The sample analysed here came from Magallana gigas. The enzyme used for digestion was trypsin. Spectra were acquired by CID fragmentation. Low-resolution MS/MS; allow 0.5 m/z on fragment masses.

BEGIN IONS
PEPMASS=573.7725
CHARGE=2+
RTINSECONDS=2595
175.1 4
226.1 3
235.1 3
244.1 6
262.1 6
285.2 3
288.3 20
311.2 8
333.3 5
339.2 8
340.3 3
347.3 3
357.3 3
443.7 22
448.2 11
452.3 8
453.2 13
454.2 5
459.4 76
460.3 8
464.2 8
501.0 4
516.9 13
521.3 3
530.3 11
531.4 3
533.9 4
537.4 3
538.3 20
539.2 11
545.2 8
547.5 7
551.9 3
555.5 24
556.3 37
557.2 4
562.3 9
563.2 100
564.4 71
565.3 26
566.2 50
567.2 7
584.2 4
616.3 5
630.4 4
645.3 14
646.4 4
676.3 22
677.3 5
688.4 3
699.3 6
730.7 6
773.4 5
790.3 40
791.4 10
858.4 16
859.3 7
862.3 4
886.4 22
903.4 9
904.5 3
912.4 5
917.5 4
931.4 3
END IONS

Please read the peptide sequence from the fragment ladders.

Taking the precursor at m/z 573.7725 with its charge of 2+, we get a neutral mass of 1145.530 Da.

The y ions, taken from the C-terminus, build up from water plus a proton (19.018):
y1 175.1: +156.1 = R
y3 333.3: +158.2 = maybe A + S, or G + T; order not shown
y4 448.2: +114.9 = D
y5 563.2: +115.0 = D
y6 676.3: +113.1 = L/I
y7 790.3: +114.0 = N
y8 903.4: +113.1 = L/I
Gap between the last y ion and the whole peptide (MH+): 243.1 = maybe D + K/Q, or E + N, or G + W, or R + S; order not shown

b series read N-terminus first; origin at a proton (1.007):
b2 244.1: +243.1 = maybe D + K/Q, or E + N, or G + W, or R + S; order not shown
b3 357.3: +113.2 = L/I
b5 584.2: +226.9 = maybe A + R, or K/Q + V, or L/I + N; order not shown
b6 699.3: +115.1 = D

These steps get as far as <gap 243.1>LNLDD<gap 158.2>R, leaving the gaps open. I and L are not distinguished.

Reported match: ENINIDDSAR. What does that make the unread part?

243.1 = EN (calculated 243.086)
158.2 = SA (calculated 158.069)
The peptide's calculated mass is 1145.531 Da.

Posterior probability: 99%
Labelled peaks: 175.1 (y1), 226.1 (b2-H2O), 244.1 (b2), 333.3 (y3), 339.2 (b3-H2O), 357.3 (b3), 448.2 (y4), 452.3 (y8^2), 453.2 (b4-H2O), 545.2 (y5-H2O), 556.3 (a5), 563.2 (y5), 566.2 (b5-H2O), 584.2 (b5), 676.3 (y6), 677.3 (y6 isotope), 699.3 (b6), 773.4 (y7-NH3), 790.3 (y7), 791.4 (y7 isotope), 886.4 (y8-NH3), 903.4 (y8), 904.5 (y8 isotope)